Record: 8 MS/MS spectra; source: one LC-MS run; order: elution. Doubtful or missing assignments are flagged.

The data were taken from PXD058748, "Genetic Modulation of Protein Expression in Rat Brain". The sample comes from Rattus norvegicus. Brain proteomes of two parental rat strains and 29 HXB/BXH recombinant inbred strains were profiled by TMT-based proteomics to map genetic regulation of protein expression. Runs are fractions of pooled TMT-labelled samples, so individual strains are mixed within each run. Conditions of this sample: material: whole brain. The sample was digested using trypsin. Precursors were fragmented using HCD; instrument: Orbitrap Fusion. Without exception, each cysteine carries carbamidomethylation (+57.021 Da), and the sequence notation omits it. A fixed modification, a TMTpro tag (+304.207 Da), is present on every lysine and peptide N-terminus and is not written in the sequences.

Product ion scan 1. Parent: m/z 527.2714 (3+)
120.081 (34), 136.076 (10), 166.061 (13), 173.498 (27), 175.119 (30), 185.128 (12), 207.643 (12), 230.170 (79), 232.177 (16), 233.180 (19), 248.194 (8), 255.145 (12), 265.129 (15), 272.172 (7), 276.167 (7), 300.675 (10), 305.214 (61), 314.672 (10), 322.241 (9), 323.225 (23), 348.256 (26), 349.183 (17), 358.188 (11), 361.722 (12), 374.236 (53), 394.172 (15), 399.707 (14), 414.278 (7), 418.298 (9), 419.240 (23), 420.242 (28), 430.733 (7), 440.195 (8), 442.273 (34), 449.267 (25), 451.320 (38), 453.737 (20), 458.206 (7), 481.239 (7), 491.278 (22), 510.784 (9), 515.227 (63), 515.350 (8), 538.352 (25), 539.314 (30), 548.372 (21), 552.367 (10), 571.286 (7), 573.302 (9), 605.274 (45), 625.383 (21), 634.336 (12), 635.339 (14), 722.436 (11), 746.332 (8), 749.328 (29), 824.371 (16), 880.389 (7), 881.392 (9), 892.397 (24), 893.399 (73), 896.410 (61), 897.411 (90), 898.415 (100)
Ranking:
1. DRCCELPGLR, 55%
Fragment annotation:
mz,ion
175.119,y1
442.273,y4
420.242,b1
896.410,b4
440.195,b4-NH3++
305.214,tag ion

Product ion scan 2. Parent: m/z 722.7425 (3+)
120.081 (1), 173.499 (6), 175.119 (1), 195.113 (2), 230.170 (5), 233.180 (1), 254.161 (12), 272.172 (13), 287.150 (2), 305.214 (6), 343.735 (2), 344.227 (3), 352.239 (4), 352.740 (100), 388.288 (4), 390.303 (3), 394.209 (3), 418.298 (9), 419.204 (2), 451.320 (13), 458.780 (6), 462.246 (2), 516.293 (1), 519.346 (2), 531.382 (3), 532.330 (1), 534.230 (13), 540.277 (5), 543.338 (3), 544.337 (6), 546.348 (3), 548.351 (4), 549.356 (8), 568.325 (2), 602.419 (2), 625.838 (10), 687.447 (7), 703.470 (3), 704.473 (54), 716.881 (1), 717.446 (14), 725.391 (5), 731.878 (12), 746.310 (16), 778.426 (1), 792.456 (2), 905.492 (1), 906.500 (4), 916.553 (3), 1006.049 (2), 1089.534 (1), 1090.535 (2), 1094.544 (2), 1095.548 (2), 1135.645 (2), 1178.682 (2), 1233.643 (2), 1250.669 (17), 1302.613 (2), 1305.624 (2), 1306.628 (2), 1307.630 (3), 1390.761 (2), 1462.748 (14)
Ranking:
1. LIADFRDDPDPRK, 99%
Fragment annotation:
mz,ion
451.320,y1
704.473,y3
352.740,y3++
916.553,y5
458.780,y5++
516.293,y6++
725.391,y9++
418.298,b1
531.382,b2
602.419,b3
717.446,b4
1135.645,b7
568.325,b7++
1250.669,b8
625.838,b8++
1462.748,b10
731.878,b10++
687.447,y3-NH3
344.227,y3-NH3++
716.881,y9-NH3++
1233.643,b8-NH3
390.303,a1
254.161,int PR
419.204,int DFR
534.230,int DFRD
120.081,imm F
305.214,tag ion

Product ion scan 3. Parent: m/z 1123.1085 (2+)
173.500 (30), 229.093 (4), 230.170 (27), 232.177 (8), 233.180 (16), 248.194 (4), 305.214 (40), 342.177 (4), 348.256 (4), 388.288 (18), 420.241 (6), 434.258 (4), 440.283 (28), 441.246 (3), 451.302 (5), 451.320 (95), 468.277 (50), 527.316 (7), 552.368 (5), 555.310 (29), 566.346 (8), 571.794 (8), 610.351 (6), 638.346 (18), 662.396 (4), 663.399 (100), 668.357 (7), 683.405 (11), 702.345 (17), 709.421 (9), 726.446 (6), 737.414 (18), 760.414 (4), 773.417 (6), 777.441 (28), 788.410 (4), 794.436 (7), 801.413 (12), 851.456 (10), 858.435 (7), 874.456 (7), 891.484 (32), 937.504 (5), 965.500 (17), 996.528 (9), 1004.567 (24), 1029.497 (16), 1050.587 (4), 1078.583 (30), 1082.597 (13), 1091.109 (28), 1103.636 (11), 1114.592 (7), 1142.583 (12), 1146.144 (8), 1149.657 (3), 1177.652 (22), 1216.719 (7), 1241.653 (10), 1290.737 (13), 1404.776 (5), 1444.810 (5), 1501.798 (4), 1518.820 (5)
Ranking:
1. YSM[Oxidation]VGGNLVINNPDK, 99%
Fragment annotation:
mz,ion
451.320,y1
566.346,y2
663.399,y3
777.441,y4
891.484,y5
1004.567,y6
1103.636,y7
1216.719,y8
1444.810,y11
468.277,b1
555.310,b2
702.345,b3
801.413,b4
858.435,b5
1029.497,b7
1142.583,b8
1241.653,b9
760.414,y4-NH3
874.456,y5-NH3
638.346,b3-CH4SO
737.414,b4-CH4SO
794.436,b5-CH4SO
851.456,b6-CH4SO
965.500,b7-CH4SO
1078.583,b8-CH4SO
1177.652,b9-CH4SO
1290.737,b10-CH4SO
1404.776,b11-CH4SO
1518.820,b12-CH4SO
440.283,a1
527.316,a2
773.417,a4
1091.109,parent-CH4SO++
1114.592,parent-NH3++
229.093,int NN
342.177,int INN
441.246,int VINN
305.214,tag ion

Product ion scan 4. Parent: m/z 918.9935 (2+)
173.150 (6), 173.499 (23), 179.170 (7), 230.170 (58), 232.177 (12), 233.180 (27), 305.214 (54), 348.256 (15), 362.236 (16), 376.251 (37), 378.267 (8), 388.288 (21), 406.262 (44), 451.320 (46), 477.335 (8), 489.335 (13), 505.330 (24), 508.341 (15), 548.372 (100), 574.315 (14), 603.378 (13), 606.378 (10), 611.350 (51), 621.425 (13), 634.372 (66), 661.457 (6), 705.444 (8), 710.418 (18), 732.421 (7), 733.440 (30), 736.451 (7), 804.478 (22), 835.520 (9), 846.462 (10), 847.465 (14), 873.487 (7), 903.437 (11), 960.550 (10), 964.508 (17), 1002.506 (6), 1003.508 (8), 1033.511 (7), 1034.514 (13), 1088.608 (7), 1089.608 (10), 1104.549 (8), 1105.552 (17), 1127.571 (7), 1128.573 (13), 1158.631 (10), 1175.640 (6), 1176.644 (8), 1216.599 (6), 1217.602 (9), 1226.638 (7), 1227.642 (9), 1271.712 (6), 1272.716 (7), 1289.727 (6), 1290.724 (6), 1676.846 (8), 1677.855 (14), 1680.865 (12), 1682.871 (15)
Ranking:
1. TVEVACYVCK, 99%
Fragment annotation:
mz,ion
451.320,y1
611.350,y2
710.418,y3
873.487,y4
1033.511,y5
1104.549,y6
406.262,b1
505.330,b2
634.372,b3
733.440,b4
804.478,b5
964.508,b6
1127.571,b7
1226.638,b8
378.267,a1
477.335,a2
606.378,a3
705.444,a4
305.214,tag ion
1227.642,b8 iso1
Apparently also in the isolation window: ALNEGGLQSIPK (2+), giving b2 489.335, y2 548.372, b3 603.378, y3 661.457, b4 732.421, b6 846.462

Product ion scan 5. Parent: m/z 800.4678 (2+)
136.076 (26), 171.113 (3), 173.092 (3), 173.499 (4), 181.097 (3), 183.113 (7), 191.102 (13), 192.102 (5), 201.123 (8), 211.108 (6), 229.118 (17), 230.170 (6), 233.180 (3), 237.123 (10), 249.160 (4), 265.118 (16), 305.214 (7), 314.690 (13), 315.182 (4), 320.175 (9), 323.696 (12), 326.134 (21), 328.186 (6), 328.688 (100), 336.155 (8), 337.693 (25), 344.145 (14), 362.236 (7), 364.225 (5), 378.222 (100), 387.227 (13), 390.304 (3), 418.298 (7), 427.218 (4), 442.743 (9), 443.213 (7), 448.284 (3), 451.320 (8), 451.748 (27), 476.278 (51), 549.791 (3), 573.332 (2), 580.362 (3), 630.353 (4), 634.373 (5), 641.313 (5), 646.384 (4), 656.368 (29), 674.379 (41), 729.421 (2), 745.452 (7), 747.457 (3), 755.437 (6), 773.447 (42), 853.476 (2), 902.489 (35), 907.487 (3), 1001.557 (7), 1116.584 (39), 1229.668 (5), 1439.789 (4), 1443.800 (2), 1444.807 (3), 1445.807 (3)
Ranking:
1. LSEICIEK, 90%
Fragment annotation:
mz,ion
451.320,y1
580.362,y2
853.476,y4
418.298,b1
634.373,b3
747.457,b4
907.487,b5
390.304,a1
305.214,tag ion

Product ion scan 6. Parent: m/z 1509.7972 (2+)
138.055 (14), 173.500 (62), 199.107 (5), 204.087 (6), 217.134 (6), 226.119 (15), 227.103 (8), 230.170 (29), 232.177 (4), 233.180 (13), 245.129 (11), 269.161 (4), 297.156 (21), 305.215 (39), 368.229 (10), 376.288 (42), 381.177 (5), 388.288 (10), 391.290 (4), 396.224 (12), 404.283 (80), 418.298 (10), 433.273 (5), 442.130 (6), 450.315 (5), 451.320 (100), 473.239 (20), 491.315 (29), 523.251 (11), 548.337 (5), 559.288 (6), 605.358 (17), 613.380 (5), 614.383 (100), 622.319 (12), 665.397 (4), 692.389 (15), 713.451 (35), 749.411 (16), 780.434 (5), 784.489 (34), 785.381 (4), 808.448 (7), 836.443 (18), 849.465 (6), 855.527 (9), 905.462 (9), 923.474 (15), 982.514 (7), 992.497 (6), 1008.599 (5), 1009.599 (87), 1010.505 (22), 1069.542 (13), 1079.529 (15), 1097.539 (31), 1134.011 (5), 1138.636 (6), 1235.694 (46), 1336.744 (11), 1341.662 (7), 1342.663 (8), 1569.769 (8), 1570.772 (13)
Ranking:
1. VSGGSGSSSSPFLDLTPEPGAAVYK, 99%
Fragment annotation:
mz,ion
451.320,y1
614.383,y2
713.451,y3
784.489,y4
855.527,y5
1009.599,y7
1138.636,y8
1235.694,y9
1336.744,y10
404.283,b1
491.315,b2
548.337,b3
605.358,b4
692.389,b5
749.411,b6
836.443,b7
923.474,b8
1010.505,b9
1097.539,b10
1341.662,b12
1569.769,b14
905.462,b8-H2O
992.497,b9-H2O
1079.529,b10-H2O
376.288,a1
808.448,a7
982.514,a9
1069.542,a10
199.107,int TP
217.134,int PF-CO
226.119,int PGA
227.103,int PE
245.129,int PF
297.156,int PGAA
381.177,int PEPG
396.224,int PGAAV
473.239,int PFLD
523.251,int PEPGAA
559.288,int PGAAVY
305.215,tag ion
1342.663,b12 iso1
1570.772,b14 iso1

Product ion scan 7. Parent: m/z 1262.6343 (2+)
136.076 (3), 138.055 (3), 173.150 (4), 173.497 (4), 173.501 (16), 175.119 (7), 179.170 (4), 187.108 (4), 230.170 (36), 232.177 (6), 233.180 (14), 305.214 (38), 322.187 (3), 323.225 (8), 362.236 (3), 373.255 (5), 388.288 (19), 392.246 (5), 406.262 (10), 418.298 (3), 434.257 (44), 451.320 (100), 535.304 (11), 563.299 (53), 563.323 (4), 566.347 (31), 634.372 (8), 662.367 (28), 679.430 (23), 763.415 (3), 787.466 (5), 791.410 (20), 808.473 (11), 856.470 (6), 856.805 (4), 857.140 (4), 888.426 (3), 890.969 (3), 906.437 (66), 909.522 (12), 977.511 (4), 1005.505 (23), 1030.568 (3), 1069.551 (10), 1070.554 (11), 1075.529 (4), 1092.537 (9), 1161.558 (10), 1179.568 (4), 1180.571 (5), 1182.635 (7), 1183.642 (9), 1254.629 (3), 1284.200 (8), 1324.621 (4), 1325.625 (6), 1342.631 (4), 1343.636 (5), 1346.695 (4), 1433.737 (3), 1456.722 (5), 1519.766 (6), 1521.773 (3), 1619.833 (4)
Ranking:
1. EEVEDVSSYLCTELDK, 99%
Fragment annotation:
mz,ion
451.320,y1
566.347,y2
679.430,y3
808.473,y4
909.522,y5
1069.551,y6
1182.635,y7
1519.766,y10
434.257,b1
563.299,b2
662.367,b3
791.410,b4
906.437,b5
1005.505,b6
1092.537,b7
1179.568,b8
1342.631,b9
888.426,b5-H2O
1161.558,b8-H2O
1324.621,b9-H2O
406.262,a1
535.304,a2
634.372,a3
763.415,a4
977.511,a6
187.108,int VS
136.076,imm Y
305.214,tag ion
1070.554,y6 iso1
1180.571,b8 iso1
1183.642,y7 iso1
1325.625,b9-H2O iso1
1343.636,b9 iso1

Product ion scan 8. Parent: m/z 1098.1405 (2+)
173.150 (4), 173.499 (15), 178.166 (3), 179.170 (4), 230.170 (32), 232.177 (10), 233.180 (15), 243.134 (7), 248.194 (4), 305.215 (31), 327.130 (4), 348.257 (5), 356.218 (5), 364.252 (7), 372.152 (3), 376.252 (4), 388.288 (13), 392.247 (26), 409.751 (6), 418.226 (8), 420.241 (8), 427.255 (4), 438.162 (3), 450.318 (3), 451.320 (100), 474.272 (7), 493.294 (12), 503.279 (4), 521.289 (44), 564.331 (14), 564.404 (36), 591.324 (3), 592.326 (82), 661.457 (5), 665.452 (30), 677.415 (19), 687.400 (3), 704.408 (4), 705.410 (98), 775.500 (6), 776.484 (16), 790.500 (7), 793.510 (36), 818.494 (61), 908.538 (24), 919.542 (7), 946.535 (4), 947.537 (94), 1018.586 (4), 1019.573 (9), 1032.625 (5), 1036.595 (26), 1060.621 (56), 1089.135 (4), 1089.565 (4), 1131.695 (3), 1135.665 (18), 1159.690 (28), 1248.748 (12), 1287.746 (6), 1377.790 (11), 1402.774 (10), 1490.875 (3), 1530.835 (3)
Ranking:
1. SEALLELVQDQTLK, 99%
Fragment annotation:
mz,ion
451.320,y1
564.404,y2
665.452,y3
793.510,y4
908.538,y5
1036.595,y6
1135.665,y7
1248.748,y8
1377.790,y9
1490.875,y10
392.247,b1
521.289,b2
592.326,b3
705.410,b4
818.494,b5
947.537,b6
1060.621,b7
1159.690,b8
1287.746,b9
1402.774,b10
1530.835,b11
775.500,y4-H2O
776.484,y4-NH3
1018.586,y6-H2O
1019.573,y6-NH3
503.279,b2-H2O
687.400,b4-H2O
364.252,a1
493.294,a2
564.331,a3
677.415,a4
790.500,a5
919.542,a6
1032.625,a7
1131.695,a8
1089.135,parent-H2O++
243.134,int LE
356.218,int LLE
372.152,int QDQ
427.255,int EALL
305.215,tag ion